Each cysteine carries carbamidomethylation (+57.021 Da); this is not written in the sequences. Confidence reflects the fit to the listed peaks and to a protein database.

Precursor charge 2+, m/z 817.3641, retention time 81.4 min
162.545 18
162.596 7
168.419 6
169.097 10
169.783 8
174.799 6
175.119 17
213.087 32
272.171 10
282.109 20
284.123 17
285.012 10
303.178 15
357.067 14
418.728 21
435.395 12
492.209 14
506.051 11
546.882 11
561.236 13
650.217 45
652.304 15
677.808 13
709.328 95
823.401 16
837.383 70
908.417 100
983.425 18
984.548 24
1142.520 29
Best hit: [Gln->pyro-Glu]-QPAPDSFAQGGYEQR
Match confidence: 0.99
Calculated mass: 1632.7168 Da | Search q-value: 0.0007
Interpreted peaks: 175.119 -> y1 +R, 303.178 -> y2 +Q, 652.304 -> y5 +GYE, 709.328 -> y6 +G, 837.383 -> y7 +Q, 908.417 -> y8 +A, 1142.520 -> y10 +SF, 677.808 -> y12²⁺ +PD, 492.209 -> b5, 561.236 -> b6-H2O, 169.097 -> int PA, 213.087 -> int PD, 284.123 -> int APD

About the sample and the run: The specimen is from Carassius carassius. Conditions of this sample: material: brain; extract: phosphopeptides (TiO2 enrichment). Peptides were generated by digestion with trypsin. Spectra were acquired on Q Exactive.